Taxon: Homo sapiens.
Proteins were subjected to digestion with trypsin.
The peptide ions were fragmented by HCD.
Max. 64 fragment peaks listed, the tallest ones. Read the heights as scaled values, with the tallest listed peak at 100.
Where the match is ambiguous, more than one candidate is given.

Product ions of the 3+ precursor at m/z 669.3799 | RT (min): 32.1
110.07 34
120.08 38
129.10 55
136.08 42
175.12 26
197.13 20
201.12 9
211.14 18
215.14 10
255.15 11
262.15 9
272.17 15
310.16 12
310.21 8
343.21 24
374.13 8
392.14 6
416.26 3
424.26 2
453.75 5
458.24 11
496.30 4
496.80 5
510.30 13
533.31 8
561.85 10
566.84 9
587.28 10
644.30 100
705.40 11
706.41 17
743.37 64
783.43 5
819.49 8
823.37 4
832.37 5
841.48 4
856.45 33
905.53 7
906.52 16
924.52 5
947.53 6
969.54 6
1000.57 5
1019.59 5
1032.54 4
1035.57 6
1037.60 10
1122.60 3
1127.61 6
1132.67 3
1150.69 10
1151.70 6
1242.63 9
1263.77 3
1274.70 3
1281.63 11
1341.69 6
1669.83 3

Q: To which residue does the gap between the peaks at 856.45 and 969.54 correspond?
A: The separation is 113.09, consistent with leucine or isoleucine (L/I) at residue mass 113.08.

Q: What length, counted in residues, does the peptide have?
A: Residue count: 19.

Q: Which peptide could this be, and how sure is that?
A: IPVINKVDGTLLVGEDAPR 99%

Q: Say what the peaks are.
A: 175.12: y1 | 197.13: internal-PV | 211.14: b2 | 215.14: internal-TL | 255.15: y2-NH3 | 272.17: y2 | 310.21: b3 | 343.21: y3 | 424.26: internal-PVIN | 458.24: y4 | 510.30: b10-H2O²⁺ | 566.84: b11-H2O²⁺ | 587.28: y5 | 644.30: y6 | 743.37: y7 | 783.43: y15-H2O²⁺ | 856.45: y8 | 969.54: y9 | 1019.59: b10-H2O | 1037.60: b10 | 1127.61: y11 | 1132.67: b11-H2O | 1150.69: b11 | 1242.63: y12 | 1263.77: b12 | 1341.69: y13

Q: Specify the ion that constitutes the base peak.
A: m/z 644.30, ion y6, the last 6 residues (GEDAPR), charge 1+.

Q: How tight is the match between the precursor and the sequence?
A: Calculated m/z: 669.3809; error: -1.5 ppm.

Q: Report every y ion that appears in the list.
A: y1, y2, y3, y4, y5, y6, y7, y8, y9, y11, y12 and y13.

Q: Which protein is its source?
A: Chromodomain-helicase-DNA-binding protein 8 (CHD8, Q9HCK8), residues 2315 to 2333.